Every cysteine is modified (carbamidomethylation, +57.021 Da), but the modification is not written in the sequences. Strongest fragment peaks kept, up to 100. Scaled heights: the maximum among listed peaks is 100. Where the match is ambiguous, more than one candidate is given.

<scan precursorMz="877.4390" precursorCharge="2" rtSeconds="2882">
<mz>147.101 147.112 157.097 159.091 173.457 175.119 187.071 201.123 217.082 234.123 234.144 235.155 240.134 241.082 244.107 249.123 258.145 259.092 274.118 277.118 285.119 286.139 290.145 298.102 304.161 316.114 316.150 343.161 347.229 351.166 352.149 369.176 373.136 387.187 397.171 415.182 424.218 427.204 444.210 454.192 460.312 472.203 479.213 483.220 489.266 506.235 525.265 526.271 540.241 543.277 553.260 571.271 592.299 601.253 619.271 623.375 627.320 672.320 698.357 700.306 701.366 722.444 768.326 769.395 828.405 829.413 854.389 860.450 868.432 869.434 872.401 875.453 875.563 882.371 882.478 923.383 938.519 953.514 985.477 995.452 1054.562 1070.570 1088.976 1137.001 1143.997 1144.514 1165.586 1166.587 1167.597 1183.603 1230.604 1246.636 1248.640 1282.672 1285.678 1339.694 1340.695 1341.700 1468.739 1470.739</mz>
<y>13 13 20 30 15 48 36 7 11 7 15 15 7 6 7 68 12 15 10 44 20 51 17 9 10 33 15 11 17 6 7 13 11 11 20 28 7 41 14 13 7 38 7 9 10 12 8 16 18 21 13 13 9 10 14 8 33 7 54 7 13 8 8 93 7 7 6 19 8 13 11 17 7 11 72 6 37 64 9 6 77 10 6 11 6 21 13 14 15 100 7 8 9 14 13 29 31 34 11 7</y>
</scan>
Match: VGEEGVETALAATVHDR (secure, 99%)
Intensity explained: 61% | Bonds covered: 15 of 16 | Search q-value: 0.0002
Annotation:
1183.603 y11+
769.395 y7+
1054.562 y10+
882.478 y8+
953.514 y9+
698.357 y6+
286.139 b3+
175.119 y1+
427.204 y3+
472.203 b5+
187.071 internal-GE
1341.700 y13+ 2nd isotope
627.320 y5+
316.114 internal-GEE
1340.695 y13+ isotope
1339.694 y13+
415.182 b4+
543.277 a6+
157.097 b2+
397.171 b4-H2O+
290.145 y2+
526.271 y4+
259.092 internal-EE
1167.597 y11-NH3+ isotope
444.210 a5+
1166.587 y11-NH3+
1282.672 y12+
1165.586 y11-H2O+
571.271 b6+
553.260 b6-H2O+
454.192 b5-H2O+
258.145 a3+
1468.739 y14+
387.187 a4+
373.136 internal-GEEG
872.401 b9+
298.102 internal-GEE-H2O
985.477 b10+
868.432 prec-H2O++
201.123 internal-TV
854.389 b9-H2O+
241.082 internal-EE-H2O

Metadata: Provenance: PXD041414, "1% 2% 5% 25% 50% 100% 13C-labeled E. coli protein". Organism: Escherichia coli. Conditions of this sample: material: cells; medium: M9 minimal medium with glucose; extract: TCA-acetone protein extract, FASP tryptic digest; treatment: 13C-glucose labelling; dose: 5% 13C atom abundance. Proteins were digested with trypsin. The fragmentation method was HCD, and the measurements were made on Orbitrap Fusion.